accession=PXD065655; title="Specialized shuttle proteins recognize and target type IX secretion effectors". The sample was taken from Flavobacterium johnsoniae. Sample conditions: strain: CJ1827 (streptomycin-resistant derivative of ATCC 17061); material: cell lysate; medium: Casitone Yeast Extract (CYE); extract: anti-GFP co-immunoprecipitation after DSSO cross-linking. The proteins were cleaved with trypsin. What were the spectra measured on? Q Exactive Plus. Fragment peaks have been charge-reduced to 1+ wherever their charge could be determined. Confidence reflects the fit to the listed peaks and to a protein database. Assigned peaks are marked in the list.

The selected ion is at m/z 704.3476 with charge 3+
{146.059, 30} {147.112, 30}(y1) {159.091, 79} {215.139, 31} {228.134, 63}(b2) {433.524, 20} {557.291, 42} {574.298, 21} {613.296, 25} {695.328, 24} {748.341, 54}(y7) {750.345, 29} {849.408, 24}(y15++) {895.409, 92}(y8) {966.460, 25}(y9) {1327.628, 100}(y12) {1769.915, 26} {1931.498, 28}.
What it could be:
1) INADEKLPYTAFANS[+27.9949]DSVK	0.20
2) INADEKLPYTAFANSDS[+27.9949]VK	0.20
3) another sequence or form	0.60
Too few site-determining ions to place the modification firmly.
Observed mass: 2110.021 Da